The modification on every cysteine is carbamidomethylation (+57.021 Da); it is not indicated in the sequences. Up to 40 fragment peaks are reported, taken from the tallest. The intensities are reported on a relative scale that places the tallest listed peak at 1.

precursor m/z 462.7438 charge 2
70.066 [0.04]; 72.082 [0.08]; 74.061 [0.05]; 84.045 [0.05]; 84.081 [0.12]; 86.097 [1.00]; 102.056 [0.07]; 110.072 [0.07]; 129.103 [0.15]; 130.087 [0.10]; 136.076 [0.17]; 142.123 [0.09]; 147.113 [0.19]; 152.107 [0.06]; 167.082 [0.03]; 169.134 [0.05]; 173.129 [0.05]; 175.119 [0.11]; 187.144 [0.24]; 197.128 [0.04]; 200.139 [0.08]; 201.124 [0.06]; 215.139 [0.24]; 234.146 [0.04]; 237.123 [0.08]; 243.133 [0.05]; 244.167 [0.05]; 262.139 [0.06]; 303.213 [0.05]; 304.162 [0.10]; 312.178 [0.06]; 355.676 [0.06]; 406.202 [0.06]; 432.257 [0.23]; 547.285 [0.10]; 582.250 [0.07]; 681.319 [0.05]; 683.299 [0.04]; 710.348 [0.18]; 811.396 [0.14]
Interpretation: LTYDERK (confidence 0.99)
Matched intensity: 71% | Bonds covered: 6 of 6 | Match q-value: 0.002 | Organism: Caenorhabditis elegans | Measured neutral mass: 923.473 Da | Residues the ladder does not order: none
Interpreted peaks:
* 74.061 = Imm-T
* 84.045 = Imm-E-H2O
* 84.081 = Imm-K-NH3
* 86.097 = Imm-L/I
* 102.056 = Imm-E
* 129.103 = y(1)-H2O+
* 130.087 = y(1)-NH3+
* 136.076 = Imm-Y
* 147.113 = y(1)+
* 187.144 = a(2)+
* 197.128 = b(2)-H2O+
* 215.139 = b(2)+
* 303.213 = y(2)+
* 355.676 = y(5)++
* 406.202 = y(6)++
* 432.257 = y(3)+
* 547.285 = y(4)+
* 710.348 = y(5)+
* 811.396 = y(6)+

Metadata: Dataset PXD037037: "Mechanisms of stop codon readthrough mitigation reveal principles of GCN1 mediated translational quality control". Species in the dataset: Caenorhabditis elegans and Homo sapiens. Peptides were generated by digestion with trypsin. The instrument in this experiment was Q Exactive HF; ions were fragmented by HCD.